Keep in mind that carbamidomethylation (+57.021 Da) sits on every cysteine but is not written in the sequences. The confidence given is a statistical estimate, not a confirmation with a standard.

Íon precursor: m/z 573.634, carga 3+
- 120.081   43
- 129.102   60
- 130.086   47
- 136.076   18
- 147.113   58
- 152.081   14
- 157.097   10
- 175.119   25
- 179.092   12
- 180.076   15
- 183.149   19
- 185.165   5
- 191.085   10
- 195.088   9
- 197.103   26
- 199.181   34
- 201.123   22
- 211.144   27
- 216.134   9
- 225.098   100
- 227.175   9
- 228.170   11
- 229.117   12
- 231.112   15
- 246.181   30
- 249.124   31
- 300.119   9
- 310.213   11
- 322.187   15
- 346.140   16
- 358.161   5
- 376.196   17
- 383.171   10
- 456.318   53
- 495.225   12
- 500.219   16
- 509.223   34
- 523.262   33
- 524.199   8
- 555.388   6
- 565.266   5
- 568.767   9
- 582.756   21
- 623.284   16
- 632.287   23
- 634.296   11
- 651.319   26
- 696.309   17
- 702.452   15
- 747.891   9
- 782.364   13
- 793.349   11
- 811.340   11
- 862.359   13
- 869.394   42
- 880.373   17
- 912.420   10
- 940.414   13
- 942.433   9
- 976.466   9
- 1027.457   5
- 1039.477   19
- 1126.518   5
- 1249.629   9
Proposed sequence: HSPSDLENHFVPLVK - 99%
Mods: none
Explained intensity: 54%
Cleavages seen: 7 of 14
Taxon: Dreissena polymorpha
Measured neutral mass: 1717.880 Da
Stretches of unproven order: H1-S2, P3-N8, P12-L13
Assignments: 120.081 F immonium | 129.102 y1-H2O+ | 130.086 y1-NH3+ | 147.113 y1+ | 183.149 int. PL-CO | 197.103 a2+ | 201.123 int. DL-CO | 211.144 int. PL | 225.098 b2+ | 228.170 y2-H2O+ | 229.117 int. DL | 246.181 y2+ | 300.119 int. PSD | 310.213 int. VPL | 358.161 int. DLE | 456.318 y4+ | 500.219 b9-H2O++ | 509.223 b9++ | 555.388 y5+ | 582.756 b10++ | 623.284 b11-H2O++ | 632.287 b11++ | 702.452 y6+ | 880.373 b8+

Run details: Species sampled: Dreissena polymorpha. The digest was prepared with trypsin. Run on Q Exactive HF.